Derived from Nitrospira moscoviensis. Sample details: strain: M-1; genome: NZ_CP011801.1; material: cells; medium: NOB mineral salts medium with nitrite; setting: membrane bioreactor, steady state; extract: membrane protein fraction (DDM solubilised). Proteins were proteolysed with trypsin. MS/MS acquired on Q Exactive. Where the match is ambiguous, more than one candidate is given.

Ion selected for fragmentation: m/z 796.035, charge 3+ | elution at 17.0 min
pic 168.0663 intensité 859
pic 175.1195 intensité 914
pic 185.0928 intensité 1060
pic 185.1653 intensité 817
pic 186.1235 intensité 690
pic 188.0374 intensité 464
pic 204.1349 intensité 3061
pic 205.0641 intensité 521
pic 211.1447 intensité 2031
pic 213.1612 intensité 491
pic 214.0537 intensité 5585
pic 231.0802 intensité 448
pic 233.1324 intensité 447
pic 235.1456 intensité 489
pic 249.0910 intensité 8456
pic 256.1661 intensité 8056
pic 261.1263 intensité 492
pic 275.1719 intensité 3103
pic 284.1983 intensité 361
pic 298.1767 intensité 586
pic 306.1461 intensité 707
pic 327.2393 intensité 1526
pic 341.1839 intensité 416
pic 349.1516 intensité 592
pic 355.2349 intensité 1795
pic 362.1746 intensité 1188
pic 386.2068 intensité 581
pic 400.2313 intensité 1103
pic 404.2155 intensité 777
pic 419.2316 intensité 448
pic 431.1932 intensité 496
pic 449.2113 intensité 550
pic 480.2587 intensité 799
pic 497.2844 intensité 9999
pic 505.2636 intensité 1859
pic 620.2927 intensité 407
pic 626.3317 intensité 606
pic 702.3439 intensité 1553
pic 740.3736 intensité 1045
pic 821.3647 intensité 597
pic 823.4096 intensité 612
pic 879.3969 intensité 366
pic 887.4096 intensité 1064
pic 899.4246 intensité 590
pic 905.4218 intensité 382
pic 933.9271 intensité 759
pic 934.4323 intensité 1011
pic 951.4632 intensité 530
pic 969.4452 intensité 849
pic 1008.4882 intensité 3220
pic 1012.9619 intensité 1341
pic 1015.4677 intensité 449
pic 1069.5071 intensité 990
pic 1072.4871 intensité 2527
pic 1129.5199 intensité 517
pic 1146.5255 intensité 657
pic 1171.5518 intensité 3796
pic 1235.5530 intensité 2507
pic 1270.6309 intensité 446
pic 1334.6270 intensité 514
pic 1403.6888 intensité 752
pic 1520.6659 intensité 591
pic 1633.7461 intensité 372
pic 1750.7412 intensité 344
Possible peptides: {"TM(ox)ISAGGYADTRPVESNDTEAGK": "99%"}
Modified residues: oxidation on M2; Bond coverage: 13 of 22; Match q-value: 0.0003; Protein: OmpA-like domain-containing protein (NITMOv2_2507, A0A0K2GD97); Location: 468-490; Species: Nitrospira moscoviensis; Residues the ladder does not order: T1-M2, G7-D10, T11-R12, P13-E15, S16-N17, G22-K23
Peak identities: b2-CH4SO (185.0928), y2-H2O (186.1235), y2 (204.1349), b2-H2O (231.0802), b2 (249.0910), y3 (275.1719), b3-CH4SO (298.1767), AGGY internal (349.1516), b3 (362.1746), y4-H2O (386.2068), y4 (404.2155), b4-H2O (431.1932), b4 (449.2113), y5 (505.2636), y6 (620.2927), y13++ (702.3439), y8 (821.3647), y17++ (905.4218), y18++ (933.9271), y18++ iso1 (934.4323), y19++ (969.4452), y20++ (1012.9619), y21++ (1069.5071), y11-NH3 (1129.5199), y11 (1146.5255), y13 (1403.6888)
Probably mixed in: AALVYGQM(ox)NEPPGAR [z=2] - y1 (175.1195), b3 (256.1661), b4 (355.2349), y4 (400.2313), y5 (497.2844), y6 (626.3317), y7 (740.3736), y8 (887.4096), y9 (1015.4677), y10 (1072.4871), y11 (1235.5530), y12 (1334.6270)